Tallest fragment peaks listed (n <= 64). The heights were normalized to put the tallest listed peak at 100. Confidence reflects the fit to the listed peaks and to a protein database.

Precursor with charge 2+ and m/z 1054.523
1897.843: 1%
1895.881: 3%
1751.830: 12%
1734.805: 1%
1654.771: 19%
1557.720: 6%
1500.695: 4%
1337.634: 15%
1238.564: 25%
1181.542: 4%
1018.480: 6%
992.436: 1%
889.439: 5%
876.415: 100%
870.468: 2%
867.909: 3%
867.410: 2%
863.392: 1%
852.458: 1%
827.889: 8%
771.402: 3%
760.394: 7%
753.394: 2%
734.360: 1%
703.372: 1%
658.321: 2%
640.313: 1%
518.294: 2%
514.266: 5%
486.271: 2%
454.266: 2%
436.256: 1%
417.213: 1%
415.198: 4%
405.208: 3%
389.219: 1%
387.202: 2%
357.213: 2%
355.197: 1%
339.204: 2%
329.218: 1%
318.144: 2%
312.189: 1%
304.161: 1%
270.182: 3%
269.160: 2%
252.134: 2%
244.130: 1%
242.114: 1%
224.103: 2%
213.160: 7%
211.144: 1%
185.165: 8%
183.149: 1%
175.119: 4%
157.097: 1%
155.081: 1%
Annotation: {"internal-PG": 155.081, "internal-VG": 157.097, "y_1+": 175.119, "a_2+": 185.165, "b_2+": 213.160, "internal-GSP-H2O": 224.103, "internal-GSP": 242.114, "internal-VGS": 244.130, "internal-PPG": 252.134, "b_3+": 270.182, "y_2+": 304.161, "internal-PGY": 318.144, "a_4+": 329.218, "b_4-H2O+": 339.204, "b_4+": 357.213, "y_3-H2O+": 387.202, "y_3+": 405.208, "internal-PPGY": 415.198, "internal-PGYV": 417.213, "b_5-H2O+": 436.256, "b_5+": 454.266, "internal-PPGYV": 514.266, "y_4+": 518.294, "y_6+": 703.372, "b_8-H2O+": 753.394, "y_7+": 760.394, "b_8+": 771.402, "y_15++": 827.889, "b_9-H2O+": 852.458, "y_16-H2O++": 867.410, "y_16-NH3++": 867.909, "b_9+": 870.468, "y_16++": 876.415, "y_8+": 889.439, "y_9+": 1018.480, "y_10+": 1181.542, "y_11+": 1238.564, "y_12+": 1337.634, "y_13+": 1500.695, "y_14+": 1557.720, "y_15+": 1654.771, "y_16-NH3+": 1734.805, "y_16+": 1751.830, "y_18+": 1895.881}
Shortlist:
  LVGSPPGYVGYEEGGQLTER | 0.99
Modified residues: none; Molecular formula: C93H142N24O32; Calculated monoisotopic mass: 2107.0222 Da; Share of listed intensity explained: 94%; Backbone bonds with an ion: 17 of 19; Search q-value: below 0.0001; Protein match: ATP-dependent protease, Hsp 100, part of multi-chaperone system with DnaK, DnaJ, and GrpE (clpB, Q0RB85); Residues: 591-610; Organism: Frankia alni; Measured neutral mass: 2107.031 Da

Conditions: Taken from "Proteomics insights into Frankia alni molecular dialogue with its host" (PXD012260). Sample: Frankia alni ACN14a. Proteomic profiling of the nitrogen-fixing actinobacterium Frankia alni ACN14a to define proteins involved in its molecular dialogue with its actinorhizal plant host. Sample conditions: strain: ACN14a. The protease used was trypsin. Instrument for these spectra: Q Exactive.